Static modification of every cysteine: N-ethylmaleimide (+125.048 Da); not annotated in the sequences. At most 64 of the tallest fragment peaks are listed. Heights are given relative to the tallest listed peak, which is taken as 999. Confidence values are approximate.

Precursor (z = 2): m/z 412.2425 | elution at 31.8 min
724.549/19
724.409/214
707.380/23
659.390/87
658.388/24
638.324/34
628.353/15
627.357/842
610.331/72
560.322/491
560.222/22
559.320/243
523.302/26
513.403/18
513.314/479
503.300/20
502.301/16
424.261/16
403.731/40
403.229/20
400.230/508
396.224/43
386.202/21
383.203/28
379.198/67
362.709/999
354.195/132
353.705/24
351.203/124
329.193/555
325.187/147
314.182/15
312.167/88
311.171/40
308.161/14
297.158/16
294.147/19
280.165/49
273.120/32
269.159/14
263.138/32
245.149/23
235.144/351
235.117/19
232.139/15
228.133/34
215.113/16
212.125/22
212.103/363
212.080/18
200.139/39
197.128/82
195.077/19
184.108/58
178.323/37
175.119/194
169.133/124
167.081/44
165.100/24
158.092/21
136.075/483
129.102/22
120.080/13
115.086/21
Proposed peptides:
- VPNLAPGR	99%
Molecular formula: C36H62N12O10; Mass error: -0.9 ppm; Bond coverage: 7 of 7; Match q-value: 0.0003; Residues the ladder does not order: none
Peak labels: 175.119 y1 | 232.139 y2 | 329.193 y3 | 400.230 y4 | 513.314 y5 | 627.357 y6 | 314.182 y6(2+) | 724.409 y7 | 362.709 y7(2+) | 197.128 b2 | 311.171 b3 | 158.092 y1-17 | 215.113 y2-17 | 312.167 y3-17 | 383.203 y4-17 | 610.331 y6-17 | 707.380 y7-17 | 354.195 y7-17(2+) | 294.147 b3-17 | 169.133 a2 | 403.731 precursor-17(2+) | 184.108 int(PN-28) | 200.139 int(NL-28) | 212.103 int(PN) | 228.133 int(NL) | 325.187 int(PNL) | 396.224 int(PNLA)
Probably co-isolated: YVGVIDR (2+, m/z 411.23): 263.138 b2 | 403.229 y3 | 502.301 y4 | 559.320 y5 | 658.388 y6

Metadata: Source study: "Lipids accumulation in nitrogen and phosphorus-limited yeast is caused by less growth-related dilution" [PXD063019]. The study's record names Yarrowia lipolytica and Rhodotorula toruloides. Proteins were cut into peptides with trypsin. Dissociation method: HCD.